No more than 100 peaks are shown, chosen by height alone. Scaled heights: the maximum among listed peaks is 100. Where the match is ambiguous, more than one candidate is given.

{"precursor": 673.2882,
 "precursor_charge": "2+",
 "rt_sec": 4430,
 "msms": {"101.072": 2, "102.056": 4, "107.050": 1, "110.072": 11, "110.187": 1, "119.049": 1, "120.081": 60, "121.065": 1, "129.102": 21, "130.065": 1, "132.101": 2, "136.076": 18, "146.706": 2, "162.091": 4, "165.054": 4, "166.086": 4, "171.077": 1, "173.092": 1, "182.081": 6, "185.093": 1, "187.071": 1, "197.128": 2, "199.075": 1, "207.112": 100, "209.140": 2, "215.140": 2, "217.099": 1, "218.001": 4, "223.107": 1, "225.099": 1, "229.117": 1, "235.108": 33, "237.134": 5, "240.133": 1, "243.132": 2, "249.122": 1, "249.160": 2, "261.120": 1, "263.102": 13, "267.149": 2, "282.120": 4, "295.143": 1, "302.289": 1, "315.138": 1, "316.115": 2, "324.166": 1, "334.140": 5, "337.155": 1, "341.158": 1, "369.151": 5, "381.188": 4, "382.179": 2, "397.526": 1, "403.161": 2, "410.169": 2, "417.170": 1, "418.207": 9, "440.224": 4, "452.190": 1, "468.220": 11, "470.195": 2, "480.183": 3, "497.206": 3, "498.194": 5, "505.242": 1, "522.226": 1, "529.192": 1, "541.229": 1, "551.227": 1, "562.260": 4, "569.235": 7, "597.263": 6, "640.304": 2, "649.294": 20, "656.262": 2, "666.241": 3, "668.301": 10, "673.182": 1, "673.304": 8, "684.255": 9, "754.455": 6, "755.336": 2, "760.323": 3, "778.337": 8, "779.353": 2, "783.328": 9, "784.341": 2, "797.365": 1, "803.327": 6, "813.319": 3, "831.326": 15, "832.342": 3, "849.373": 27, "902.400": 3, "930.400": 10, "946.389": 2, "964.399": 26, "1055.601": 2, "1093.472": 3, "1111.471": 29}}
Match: SFFDAESGSHVY
Estimated confidence: very strong
Modifications: none
Precursor error: -0.3 ppm
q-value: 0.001
Labelled peaks:
102.056: immonium E
110.072: immonium H
120.081: immonium F
136.076: immonium Y
182.081: y1
187.071: int(DA)
207.112: a2
209.140: int(HV-CO)
217.099: b2-H2O
225.099: int(SH)
235.108: b2
237.134: int(HV)
263.102: int(FD)
267.149: int(FF-CO)
282.120: int(GSH)
295.143: int(FF)
316.115: int(DAE)
324.166: int(SHV)
334.140: int(FDA)
369.151: int(SGSH)
381.188: int(GSHV)
382.179: b3
410.169: int(FFD)
418.207: y3
497.206: b4
505.242: y4
562.260: y5
649.294: y6
760.323: y7-H2O
778.337: y7
849.373: y8
946.389: y9-H2O
964.399: y9
1093.472: y10-H2O
1111.471: y10

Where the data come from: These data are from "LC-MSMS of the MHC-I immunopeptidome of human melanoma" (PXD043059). The analysed material came from Homo sapiens. Recorded for this sample: extract: MHC class I immunoprecipitated peptides. No protease was added before measurement. Spectrometer: orbitrap.